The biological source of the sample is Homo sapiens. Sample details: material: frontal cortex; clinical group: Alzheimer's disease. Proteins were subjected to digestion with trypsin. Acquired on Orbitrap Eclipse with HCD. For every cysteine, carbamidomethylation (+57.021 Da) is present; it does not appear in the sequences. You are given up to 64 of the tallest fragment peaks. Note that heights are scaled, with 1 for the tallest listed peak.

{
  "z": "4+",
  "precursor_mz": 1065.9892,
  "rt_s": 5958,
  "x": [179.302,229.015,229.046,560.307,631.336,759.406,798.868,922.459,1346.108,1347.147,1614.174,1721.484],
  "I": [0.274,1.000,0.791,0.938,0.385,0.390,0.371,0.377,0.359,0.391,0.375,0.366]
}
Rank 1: FSDFPQHDIHSEGVLSQESSQSTFLCDFLYQAPSAASK
Confidence: tentative
Precursor neutral mass: 4259.928 Da
What each peak is: 560.307 -> y6; 631.336 -> y7; 759.406 -> y8; 798.868 -> b14++; 922.459 -> y9; 1346.108 -> b24++